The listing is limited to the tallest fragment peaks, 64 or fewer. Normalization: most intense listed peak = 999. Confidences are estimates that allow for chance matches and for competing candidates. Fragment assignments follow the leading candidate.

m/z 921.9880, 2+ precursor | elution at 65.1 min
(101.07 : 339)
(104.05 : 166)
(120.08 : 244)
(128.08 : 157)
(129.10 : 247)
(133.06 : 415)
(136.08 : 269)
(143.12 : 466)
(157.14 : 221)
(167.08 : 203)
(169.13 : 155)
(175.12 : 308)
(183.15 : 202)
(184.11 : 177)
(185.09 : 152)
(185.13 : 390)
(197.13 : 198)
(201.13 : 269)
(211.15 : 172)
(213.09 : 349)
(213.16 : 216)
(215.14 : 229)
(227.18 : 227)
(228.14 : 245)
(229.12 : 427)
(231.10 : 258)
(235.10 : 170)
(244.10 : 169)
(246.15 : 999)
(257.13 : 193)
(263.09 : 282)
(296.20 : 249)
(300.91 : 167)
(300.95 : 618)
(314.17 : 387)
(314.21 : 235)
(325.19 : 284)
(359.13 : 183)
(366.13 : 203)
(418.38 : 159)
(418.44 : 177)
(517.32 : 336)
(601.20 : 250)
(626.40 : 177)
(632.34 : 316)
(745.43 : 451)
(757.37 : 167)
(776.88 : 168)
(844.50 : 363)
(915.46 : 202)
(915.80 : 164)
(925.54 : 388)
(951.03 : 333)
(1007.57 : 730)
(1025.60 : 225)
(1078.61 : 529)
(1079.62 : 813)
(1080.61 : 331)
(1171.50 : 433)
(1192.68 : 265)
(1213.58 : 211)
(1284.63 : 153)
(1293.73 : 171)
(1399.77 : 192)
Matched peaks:
133.06,y1 +N
246.15,y2 +L
185.13,b2 +AI
314.17,b3 +E
757.37,b7
1284.63,b13
228.14,y2-H2O
229.12,y2-NH3
157.14,a2
Possible sequences:
1. AIELTNDAGDNGILSILN: fairly high
PTMs: none | Molecular formula: C78H131N21O30 | Calculated mass: 1841.9371 Da | Measured neutral mass: 1841.961 Da | Peptide ends: one end was not made by the enzyme | Residues the ladder does not order: A1-I2, L4-D7, A8-I13, L14-I16

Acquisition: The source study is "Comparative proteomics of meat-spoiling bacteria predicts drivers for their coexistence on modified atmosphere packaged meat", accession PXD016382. Conditions of this sample: material: bacterial cells; medium: meat simulation medium; time: exponential growth phase. Protease for the digest: trypsin. Which instrument and fragmentation? Q Exactive HF-X and HCD.